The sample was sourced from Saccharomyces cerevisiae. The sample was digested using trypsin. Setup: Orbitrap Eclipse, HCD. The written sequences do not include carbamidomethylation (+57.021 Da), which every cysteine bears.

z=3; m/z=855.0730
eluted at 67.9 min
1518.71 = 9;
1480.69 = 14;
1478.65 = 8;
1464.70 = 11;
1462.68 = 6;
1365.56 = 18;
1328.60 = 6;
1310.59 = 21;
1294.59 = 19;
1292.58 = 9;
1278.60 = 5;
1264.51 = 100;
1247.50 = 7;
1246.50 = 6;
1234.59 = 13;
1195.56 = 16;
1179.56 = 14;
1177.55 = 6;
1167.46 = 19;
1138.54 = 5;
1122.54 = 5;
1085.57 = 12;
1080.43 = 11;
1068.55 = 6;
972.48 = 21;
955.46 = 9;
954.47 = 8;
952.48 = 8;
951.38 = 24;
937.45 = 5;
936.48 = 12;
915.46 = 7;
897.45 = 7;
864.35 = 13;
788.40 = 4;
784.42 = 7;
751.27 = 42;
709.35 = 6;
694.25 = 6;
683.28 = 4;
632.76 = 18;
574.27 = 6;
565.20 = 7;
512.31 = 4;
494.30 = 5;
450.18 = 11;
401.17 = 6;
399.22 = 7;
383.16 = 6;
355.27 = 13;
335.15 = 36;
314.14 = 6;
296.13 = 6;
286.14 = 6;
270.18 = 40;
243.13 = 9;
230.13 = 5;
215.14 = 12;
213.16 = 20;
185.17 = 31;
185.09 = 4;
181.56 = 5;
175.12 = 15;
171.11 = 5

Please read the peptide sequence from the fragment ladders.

The neutral mass calculated from the precursor m/z 855.0730 and charge 3+ is 2562.197 Da.

y ladder (C-terminus first), start = water + proton (19.018):
y1 175.12: +156.10 = R
y2 335.15: +160.03 = C(+57.02)
y3 450.18: +115.03 = D
y4 565.20: +115.02 = D
y5 694.25: +129.05 = E
y6 751.27: +57.02 = G
y7 864.35: +113.08 = L/I
y8 951.38: +87.03 = S
y9 1080.43: +129.05 = E
y10 1167.46: +87.03 = S
y11 1264.51: +97.05 = P
y12 1365.56: +101.05 = T
y13 1478.65: +113.09 = L/I
From: last y ion; to: whole peptide (MH+); difference: 1084.55 = an open gap

b-ion series, N-terminus onward, starting at 1.007 (a proton):
b2 243.13: +242.12 = a gap that may be E + L/I, or K + N (this step gives no order)
b4 512.31: +269.18 = a gap that may be L/I + R (this step gives no order)
b ion 784.42: +272.11 = an open gap
b ion 915.46: +131.04 = M
b ion 972.48: +57.02 = G
b ion 1085.57: +113.09 = L/I

That gives <gap 242.12><gap 269.18><gap 272.11>MGLLTPSESLGEDDCR; these steps do not settle the rest. L is written for L/I.

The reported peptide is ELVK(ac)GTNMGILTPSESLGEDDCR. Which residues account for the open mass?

- EL: calculated 242.127, observed 242.12
- VK(ac): calculated 269.174, observed 269.18
- GTN: calculated 272.112, observed 272.11
The peptide's calculated mass is 2562.194 Da.

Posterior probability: 99%
Assignments: 171.11 -> internal GI | 175.12 -> y1 | 185.09 -> internal PS | 185.17 -> internal LV-CO | 213.16 -> internal LV | 215.14 -> a2 | 243.13 -> b2 | 270.18 -> internal VK(ac) | 286.14 -> internal TPS | 296.13 -> internal PSE-H2O | 314.14 -> internal PSE | 335.15 -> y2 | 399.22 -> internal LTPS | 401.17 -> internal PSES | 450.18 -> y3 | 494.30 -> b4-H2O | 512.31 -> b4 | 565.20 -> y4 | 632.76 -> y11²⁺ | 683.28 -> y12²⁺ | 694.25 -> y5 | 751.27 -> y6 | 784.42 -> b7 | 864.35 -> y7 | 897.45 -> b8-H2O | 915.46 -> b8 | 951.38 -> y8 | 954.47 -> b9-H2O | 955.46 -> b9-NH3 | 972.48 -> b9 | 1068.55 -> b10-NH3 | 1080.43 -> y9 | 1085.57 -> b10 | 1167.46 -> y10 | 1246.50 -> y11-H2O | 1247.50 -> y11-H2O iso1 | 1264.51 -> y11 | 1365.56 -> y12 | 1478.65 -> y13